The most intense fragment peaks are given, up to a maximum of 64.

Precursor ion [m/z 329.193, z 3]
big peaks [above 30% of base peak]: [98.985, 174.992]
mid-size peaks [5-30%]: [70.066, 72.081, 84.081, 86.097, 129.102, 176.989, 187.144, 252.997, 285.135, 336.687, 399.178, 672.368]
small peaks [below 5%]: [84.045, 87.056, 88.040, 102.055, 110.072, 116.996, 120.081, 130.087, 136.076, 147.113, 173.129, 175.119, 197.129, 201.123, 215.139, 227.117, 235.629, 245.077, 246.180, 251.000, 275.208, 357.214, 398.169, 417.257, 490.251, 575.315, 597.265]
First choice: VTLPNGEKK
Match probability: 99%
Modified residues: none | Theoretical neutral mass: 984.5604 Da | Backbone bonds with an ion: 5 of 8 | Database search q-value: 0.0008 | Stretches of unproven order: V1-T2, N5-E7
Assignments: 70.066: Imm-P, 72.081: Imm-V, 84.045: Imm-E-H2O, 84.081: Imm-K-NH3, 86.097: Imm-L/I, 87.056: Imm-N, 102.055: Imm-E, 129.102: y1-H2O, 130.087: y1-NH3, 147.113: y1, 173.129: a2, 201.123: b2, 275.208: y2, 336.687: y6++, 398.169: internal-PNGE, 575.315: y5, 672.368: y6

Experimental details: Species of origin: Segatella baroniae B14. Sample details: strain: B14; material: cells; medium: M2-B. Enzymatic digestion was performed using trypsin. The instrument was Q Exactive HF, and the fragmentation method was HCD.